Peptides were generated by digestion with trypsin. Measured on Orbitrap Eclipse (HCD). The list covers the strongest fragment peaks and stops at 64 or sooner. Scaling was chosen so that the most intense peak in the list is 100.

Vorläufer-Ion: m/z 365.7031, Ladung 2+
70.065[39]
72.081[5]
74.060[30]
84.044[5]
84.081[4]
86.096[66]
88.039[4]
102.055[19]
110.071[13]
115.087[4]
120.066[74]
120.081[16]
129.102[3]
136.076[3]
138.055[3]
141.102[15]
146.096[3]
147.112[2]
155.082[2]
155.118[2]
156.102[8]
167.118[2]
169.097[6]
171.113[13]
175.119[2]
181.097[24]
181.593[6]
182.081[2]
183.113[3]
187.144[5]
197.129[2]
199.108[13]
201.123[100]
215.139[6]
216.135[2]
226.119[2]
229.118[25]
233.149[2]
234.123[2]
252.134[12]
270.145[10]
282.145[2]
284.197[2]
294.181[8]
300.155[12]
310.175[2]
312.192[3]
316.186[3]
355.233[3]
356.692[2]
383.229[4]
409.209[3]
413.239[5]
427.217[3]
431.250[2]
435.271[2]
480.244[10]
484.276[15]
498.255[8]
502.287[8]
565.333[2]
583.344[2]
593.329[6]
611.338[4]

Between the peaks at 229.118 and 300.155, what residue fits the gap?
The gap equals 71.037 and corresponds to alanine (A), which has a residue mass of 71.037.

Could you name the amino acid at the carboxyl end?
That is threonine (T).

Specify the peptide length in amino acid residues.
7 residues long.

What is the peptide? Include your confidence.
DIAPTLT
Estimated confidence: 85%

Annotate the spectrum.
- 201.123: a2
- 120.066: y1
- 86.096: Imm-L/I
- 70.065: Imm-P
- 74.060: Imm-T
- 229.118: b2
- 181.097: internal PT-H2O
- 102.055: y1-H2O
- 141.102: internal AP-CO
- 484.276: y5-H2O
- 199.108: internal PT
- 171.113: internal PT-CO
- 300.155: b3
- 252.134: internal APT-H2O
- 270.145: internal APT
- 480.244: b5-H2O
- 502.287: y5
- 498.255: b5
- 294.181: internal PTL-H2O
- 215.139: y2-H2O
- 593.329: b6-H2O
- 169.097: internal AP
- 413.239: y4-H2O
- 611.338: b6
- 88.039: a1
- 383.229: internal IAPT
- 316.186: y3-H2O
- 312.192: internal PTL
- 233.149: y2
- 431.250: y4
- 583.344: a6
- 282.145: b3-H2O